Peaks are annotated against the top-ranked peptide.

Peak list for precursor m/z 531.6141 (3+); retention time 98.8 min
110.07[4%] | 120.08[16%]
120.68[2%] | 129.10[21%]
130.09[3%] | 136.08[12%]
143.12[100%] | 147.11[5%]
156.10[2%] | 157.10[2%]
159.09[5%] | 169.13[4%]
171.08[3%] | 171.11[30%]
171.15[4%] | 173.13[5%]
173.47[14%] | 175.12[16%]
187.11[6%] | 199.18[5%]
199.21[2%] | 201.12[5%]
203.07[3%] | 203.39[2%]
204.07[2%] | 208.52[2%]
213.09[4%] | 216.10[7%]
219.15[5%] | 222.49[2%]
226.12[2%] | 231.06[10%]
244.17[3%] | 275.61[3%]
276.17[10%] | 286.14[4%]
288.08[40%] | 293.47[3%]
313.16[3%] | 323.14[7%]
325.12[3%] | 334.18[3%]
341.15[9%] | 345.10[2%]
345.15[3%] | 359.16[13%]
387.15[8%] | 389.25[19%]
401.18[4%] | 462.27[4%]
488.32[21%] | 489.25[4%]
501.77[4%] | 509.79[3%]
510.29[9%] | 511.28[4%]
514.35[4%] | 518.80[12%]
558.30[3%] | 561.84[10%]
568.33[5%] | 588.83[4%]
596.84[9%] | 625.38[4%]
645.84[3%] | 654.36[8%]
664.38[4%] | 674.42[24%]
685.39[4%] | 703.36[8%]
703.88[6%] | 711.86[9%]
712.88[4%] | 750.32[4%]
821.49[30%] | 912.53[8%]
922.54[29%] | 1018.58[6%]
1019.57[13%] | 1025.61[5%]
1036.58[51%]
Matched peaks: {"120.08": "imm(F)", "129.10": "int. GV-CO", "143.12": "a2", "157.10": "int. GV", "171.11": "b2", "175.12": "y1", "203.07": "int. DD-CO", "216.10": "int. NT", "231.06": "int. DD", "276.17": "y2", "286.14": "b3", "288.08": "int. DDG", "334.18": "int. FK(+58.01)", "387.15": "int. VDDG", "389.25": "y3", "488.32": "y4", "509.79": "y8-H2O^2", "518.80": "y8^2", "568.33": "y9^2", "596.84": "y10^2", "645.84": "y11-NH3^2", "654.36": "y11^2", "674.42": "y5", "711.86": "y12^2", "821.49": "y6", "922.54": "y7", "1018.58": "y8-H2O", "1019.57": "y8-NH3", "1036.58": "y8"}
Interpretation: AVDDGVNTFK(+58.01)VLTR (75%) / another sequence or form (25%)
Neutral mass: 1591.820 Da

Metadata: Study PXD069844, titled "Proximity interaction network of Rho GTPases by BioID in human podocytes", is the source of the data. The sample comes from Homo sapiens. Sample details: material: immortalized podocytes, streptavidin pulldown; treatment: BioID bait Cdc42; genotype: wild type. Digestion of the proteins employed trypsin. For these measurements the instrument was Orbitrap Fusion.